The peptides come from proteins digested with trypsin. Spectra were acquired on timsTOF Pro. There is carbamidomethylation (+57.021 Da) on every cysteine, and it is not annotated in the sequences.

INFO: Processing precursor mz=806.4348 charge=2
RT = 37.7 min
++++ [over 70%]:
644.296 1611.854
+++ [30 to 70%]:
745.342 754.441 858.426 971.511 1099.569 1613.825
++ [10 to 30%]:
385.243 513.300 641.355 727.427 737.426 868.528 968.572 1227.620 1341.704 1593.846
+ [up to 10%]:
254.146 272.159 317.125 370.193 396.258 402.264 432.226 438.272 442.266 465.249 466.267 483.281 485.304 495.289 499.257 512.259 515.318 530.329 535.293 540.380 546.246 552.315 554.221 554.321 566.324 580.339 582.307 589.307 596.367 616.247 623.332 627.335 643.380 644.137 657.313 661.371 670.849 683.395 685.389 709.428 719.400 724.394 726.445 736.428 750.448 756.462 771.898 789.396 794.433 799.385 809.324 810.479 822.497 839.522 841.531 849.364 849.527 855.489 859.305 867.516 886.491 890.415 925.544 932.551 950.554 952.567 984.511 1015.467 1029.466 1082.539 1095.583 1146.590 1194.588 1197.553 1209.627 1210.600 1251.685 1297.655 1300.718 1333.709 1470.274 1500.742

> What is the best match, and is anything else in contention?
ASILQQILTPDAADR [0.99]

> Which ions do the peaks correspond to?
1611.854 prec, 644.296 y6, 858.426 y8, 745.342 y7, 1099.569 y10, 754.441 b7, 971.511 y9, 1227.620 y11, 641.355 b6, 968.572 b9, 513.300 b5, 385.243 b4, 867.516 b8, 950.554 b9-H2O, 1210.600 y11-NH3, 736.428 b7-H2O, 495.289 b5-H2O, 272.159 b3, 1251.685 b12, 485.304 a5, 726.445 a7, 254.146 b3-H2O, 1082.539 y10-NH3, 442.266 SILQ internal